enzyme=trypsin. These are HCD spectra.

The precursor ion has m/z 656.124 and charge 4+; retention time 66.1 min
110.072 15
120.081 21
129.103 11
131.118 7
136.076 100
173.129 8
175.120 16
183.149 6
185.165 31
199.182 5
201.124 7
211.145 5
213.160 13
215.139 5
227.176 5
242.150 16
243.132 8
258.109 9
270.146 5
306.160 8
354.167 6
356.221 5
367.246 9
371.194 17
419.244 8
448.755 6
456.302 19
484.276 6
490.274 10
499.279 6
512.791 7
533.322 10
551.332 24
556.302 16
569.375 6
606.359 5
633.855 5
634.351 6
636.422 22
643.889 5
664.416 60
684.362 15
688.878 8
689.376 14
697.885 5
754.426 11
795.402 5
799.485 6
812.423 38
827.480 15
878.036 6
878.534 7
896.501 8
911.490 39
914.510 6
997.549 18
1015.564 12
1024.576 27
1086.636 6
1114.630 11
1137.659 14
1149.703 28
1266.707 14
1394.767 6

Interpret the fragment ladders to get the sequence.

With a charge of 4+, the precursor at m/z 656.124 amounts to 2620.467 Da as a neutral molecule.

From the C-terminus, the y series, with water plus one proton (19.018) as its origin:
y1 175.120: +156.102 = R
y2 306.160: +131.040 = M
y3 419.244: +113.084 = L/I
y4 556.302: +137.058 = H
y5 684.362: +128.060 = Q
y6 812.423: +128.061 = Q
y7 911.490: +99.067 = V
y8 1024.576: +113.086 = L/I
y9 1137.659: +113.083 = L/I
y10 1266.707: +129.048 = E
y11 1394.767: +128.060 = Q
From the final y ion to the whole peptide (MH+): 1226.71 = an unread stretch

In the b series, reading runs from the N-terminus and begins at a proton (1.007):
b? 367.246: +366.239 = an unread stretch
b? 551.332: +184.086 = tentatively P + S, order unknown
b? 664.416: +113.084 = L/I
b? 827.480: +163.064 = Y
b? 914.510: +87.030 = S
b? 1015.564: +101.054 = T
b? 1114.630: +99.066 = V

Between the cleavages of b 1114.630 and y 1394.767, by the precursor mass: 113.08 = L/I

What the steps support is [gap 366.239][gap 184.086]LYSTVLQELLVQQHLMR; they leave the rest open. L = Leu or Ile.

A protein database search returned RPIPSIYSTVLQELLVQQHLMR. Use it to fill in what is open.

366.239 Da is RPI, whose residues add up to 366.238.
184.086 Da is PS, whose residues add up to 184.085.
Its calculated mass is 2620.452 Da, and the precursor gives 2620.467.

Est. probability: 90%
Identified fragments: {"imm Y": 136.076, "b6+": 664.416, "y7+": 911.490, "y6+": 812.423, "internal VL-CO": 185.165, "y8+": 1024.576, "b5+": 551.332, "a6+": 636.422, "b9-H2O+": 997.549, "internal LQE": 371.194, "y1+": 175.120, "y4+": 556.302, "internal LQ": 242.150, "y5+": 684.362, "b7+": 827.480, "imm H": 110.072, "y11-NH3++": 689.376, "y10+": 1266.707, "y9+": 1137.659, "internal VL": 213.160, "b9+": 1015.564, "y12++": 754.426, "b10+": 1114.630, "b5-H2O+": 533.322, "internal QE": 258.109, "b3+": 367.246, "y2+": 306.160, "b8-H2O+": 896.501, "internal EL": 243.132, "internal SI-CO": 173.129, "y3+": 419.244, "y11-H2O++": 688.878, "y8++": 512.791, "internal SI": 201.124, "internal LQEL": 484.276, "b8-H2O++": 448.755, "internal PI-CO": 183.149, "y10++ 13C": 634.351, "y11+": 1394.767, "a7+": 799.485, "b9-H2O++": 499.279, "b8+": 914.510, "a10+": 1086.636, "internal LL-CO": 199.182, "y6-NH3+": 795.402, "internal ELL": 356.221, "internal PI": 211.145, "y10++": 633.855, "y4-NH3++": 270.146, "y11++": 697.885, "internal EL-CO": 215.139, "internal LL": 227.176}